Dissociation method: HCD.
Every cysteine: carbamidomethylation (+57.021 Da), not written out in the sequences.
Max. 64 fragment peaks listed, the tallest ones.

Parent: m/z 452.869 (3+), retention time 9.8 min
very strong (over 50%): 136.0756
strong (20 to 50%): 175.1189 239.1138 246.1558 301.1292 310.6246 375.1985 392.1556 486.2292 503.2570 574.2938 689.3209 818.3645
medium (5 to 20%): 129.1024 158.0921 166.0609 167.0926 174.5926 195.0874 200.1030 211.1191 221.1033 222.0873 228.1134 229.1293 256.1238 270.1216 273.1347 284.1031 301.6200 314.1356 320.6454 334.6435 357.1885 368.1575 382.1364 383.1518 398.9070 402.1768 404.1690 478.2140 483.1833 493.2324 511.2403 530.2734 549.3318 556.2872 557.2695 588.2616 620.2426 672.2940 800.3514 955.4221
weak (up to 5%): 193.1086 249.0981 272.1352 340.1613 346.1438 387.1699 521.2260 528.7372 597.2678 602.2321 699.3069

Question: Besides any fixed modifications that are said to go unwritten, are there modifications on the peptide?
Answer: No modification to report.

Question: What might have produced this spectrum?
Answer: YHTHEDAQEAR
ID confidence: very strong
Not ruled out: nothing close

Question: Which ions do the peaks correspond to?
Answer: 175.12: y1, 246.16: y2, 375.20: y3, 503.26: y4, 574.29: y5, 689.32: y6, 818.36: y7, 955.42: y8, 478.21: y8^2, 528.74: y9^2, 597.27: y10^2, 301.13: b2, 402.18: b3, 270.12: b4^2, 334.64: b5^2, 392.16: b6^2, 158.09: y1-NH3, 229.13: y2-NH3, 357.19: y3-H2O, 486.23: y4-NH3, 556.29: y5-H2O, 557.27: y5-NH3, 672.29: y6-NH3, 800.35: y7-H2O, 588.26: y10-H2O^2, 521.23: b4-H2O, 383.15: b6-H2O^2, 273.13: a2, 200.10: int AQ, 211.12: int HT-CO, 221.10: int HT-H2O, 239.11: int HT, 368.16: int THE, 382.14: int HED, 483.18: int THED, 136.08: Y immonium

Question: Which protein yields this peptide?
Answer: Phosphatidylinositol 3,4,5-trisphosphate-dependent Rac exchanger 1 protein (PREX1, Q8TCU6), residues 789 to 799.